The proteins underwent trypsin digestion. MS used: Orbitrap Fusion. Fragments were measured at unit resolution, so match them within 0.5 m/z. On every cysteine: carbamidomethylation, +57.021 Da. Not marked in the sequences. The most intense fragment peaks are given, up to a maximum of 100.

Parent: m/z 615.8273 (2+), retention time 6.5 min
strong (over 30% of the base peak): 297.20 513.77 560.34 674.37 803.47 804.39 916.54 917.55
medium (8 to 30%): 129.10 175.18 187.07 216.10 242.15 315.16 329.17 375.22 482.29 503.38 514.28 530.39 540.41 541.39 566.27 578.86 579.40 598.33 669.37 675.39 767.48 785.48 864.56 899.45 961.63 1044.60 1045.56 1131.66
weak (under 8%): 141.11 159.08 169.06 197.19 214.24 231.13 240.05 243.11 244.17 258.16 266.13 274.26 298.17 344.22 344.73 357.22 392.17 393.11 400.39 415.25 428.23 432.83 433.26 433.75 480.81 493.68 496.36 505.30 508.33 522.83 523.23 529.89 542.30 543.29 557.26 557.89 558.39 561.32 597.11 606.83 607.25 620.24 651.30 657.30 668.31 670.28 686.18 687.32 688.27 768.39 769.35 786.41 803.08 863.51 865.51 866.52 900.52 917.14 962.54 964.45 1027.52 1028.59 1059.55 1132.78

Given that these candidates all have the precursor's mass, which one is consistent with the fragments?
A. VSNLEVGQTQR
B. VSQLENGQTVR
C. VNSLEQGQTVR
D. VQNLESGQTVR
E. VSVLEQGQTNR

VSQLENGQTVR (B). In terms of matched b and y ions, the counts are 9 for A, 16 for B, 11 for C, 7 for D and 6 for E.

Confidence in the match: 99%
Assigned peaks:
- 803.47: y(7)
- 916.54: y(8)
- 674.37: y(6)
- 297.20: b(3)-H2O
- 560.34: y(5)
- 804.39: y(7) M+1
- 315.16: b(3)
- 1044.60: y(9)
- 675.39: y(6) M+1
- 540.41: b(5)-NH3
- 375.22: y(3)
- 187.07: b(2)
- 175.18: y(1)
- 566.27: y(10) 2+
- 503.38: y(4)
- 1131.66: y(10)
- 1045.56: y(9) M+1
- 899.45: y(8)-NH3
- 785.48: y(7)-H2O
- 400.39: a(4)
- 159.08: a(2)
- 1132.78: y(10) M+1
- 428.23: b(4)
- 900.52: y(8)-NH3 M+1
- 557.26: b(5)
- 522.83: y(9) 2+
- 1027.52: y(9)-NH3
- 561.32: y(5) M+1
- 274.26: y(2)
- 169.06: b(2)-H2O